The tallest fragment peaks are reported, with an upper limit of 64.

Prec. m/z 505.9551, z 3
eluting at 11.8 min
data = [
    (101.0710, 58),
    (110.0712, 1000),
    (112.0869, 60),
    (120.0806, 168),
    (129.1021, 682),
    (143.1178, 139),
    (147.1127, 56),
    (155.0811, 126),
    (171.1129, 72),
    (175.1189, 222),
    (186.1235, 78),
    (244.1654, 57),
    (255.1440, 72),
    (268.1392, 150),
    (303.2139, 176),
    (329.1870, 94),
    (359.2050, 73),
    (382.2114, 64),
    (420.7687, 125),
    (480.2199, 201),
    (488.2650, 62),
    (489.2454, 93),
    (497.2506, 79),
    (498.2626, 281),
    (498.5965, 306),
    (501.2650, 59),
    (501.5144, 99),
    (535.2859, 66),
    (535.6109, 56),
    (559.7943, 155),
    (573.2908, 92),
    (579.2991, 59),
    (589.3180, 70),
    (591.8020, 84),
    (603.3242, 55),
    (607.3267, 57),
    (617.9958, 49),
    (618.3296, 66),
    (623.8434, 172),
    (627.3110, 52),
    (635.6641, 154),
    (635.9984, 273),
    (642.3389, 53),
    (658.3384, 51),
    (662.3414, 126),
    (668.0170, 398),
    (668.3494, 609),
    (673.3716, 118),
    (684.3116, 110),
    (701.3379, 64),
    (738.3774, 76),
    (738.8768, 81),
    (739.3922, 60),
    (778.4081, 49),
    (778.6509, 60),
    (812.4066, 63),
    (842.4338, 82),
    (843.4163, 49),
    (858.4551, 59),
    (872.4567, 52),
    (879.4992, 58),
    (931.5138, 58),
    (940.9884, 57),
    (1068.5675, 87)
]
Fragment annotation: {"y1 +R": 175.12, "y2 +K": 303.21, "y9++": 559.79, "y10++ +K": 623.84, "y11++ +V": 673.37, "b2 +GL": 171.11, "b11++": 607.33, "y5-NH3++": 329.19, "a2": 143.12, "imm(Q)": 101.07, "imm(R-NH3)": 112.09}
Best match: GLVKSLEDQKDKR (prob. 0.90)
Modifications: none
Calculated monoisotopic mass: 1514.8417 Da
Error: +1.2 ppm
Matched intensity: 16%
Bond coverage: 5 of 12
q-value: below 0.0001
Species: Akkermansia muciniphila
Observed mass: 1514.843 Da
Residues whose order the peaks leave open: G1-L2, S5-D11

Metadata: Taxon: Akkermansia muciniphila ATCC BAA-835. Recorded for this sample: strain: MucT (ATCC BAA-835); material: cells; medium: basal medium; treatment: vehicle control; time: 21 h. Protease for the digest: trypsin. Tandem mass spectra were obtained on Orbitrap Exploris 480 by means of HCD fragmentation.